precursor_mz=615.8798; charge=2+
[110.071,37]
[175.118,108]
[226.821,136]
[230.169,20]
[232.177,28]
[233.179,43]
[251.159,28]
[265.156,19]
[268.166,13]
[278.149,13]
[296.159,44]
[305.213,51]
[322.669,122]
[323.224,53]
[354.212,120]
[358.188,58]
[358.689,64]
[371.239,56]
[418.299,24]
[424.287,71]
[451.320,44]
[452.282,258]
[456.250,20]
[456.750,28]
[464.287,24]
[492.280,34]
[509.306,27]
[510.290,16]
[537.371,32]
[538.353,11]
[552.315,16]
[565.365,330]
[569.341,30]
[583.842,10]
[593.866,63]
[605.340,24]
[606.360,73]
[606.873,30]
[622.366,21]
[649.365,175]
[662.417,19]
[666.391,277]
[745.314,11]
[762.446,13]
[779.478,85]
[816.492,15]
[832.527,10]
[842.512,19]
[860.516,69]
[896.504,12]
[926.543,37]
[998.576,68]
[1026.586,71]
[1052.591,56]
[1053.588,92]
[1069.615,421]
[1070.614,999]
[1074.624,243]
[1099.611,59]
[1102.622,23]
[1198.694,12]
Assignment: [TMTpro]-FLPPTPVR
Match probability: 0.99
Monoisotopic mass: 1229.7457 Da
Precursor error: -0.5 ppm
Share of listed intensity explained: 37%
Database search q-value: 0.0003
Neutral mass: 1229.745 Da
Stretches of unproven order: P4-T5, P6-V7
Assignments:
175.118	y1
278.149	PPT-H2O internal
296.159	PPT internal
305.213	whole tag
354.212	y3-NH3
371.239	y3
424.287	a1
452.282	b1
492.280	PPTPV internal
537.371	a2
552.315	y5-NH3
565.365	b2
569.341	y5
606.873	parent-H2O(2+)
649.365	y6-NH3
662.417	b3
666.391	y6
762.446	y7-NH3
779.478	y7
832.527	a5
842.512	b5-H2O
860.516	b5

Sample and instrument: Digestion: trypsin. Acquired on Orbitrap Fusion Lumos.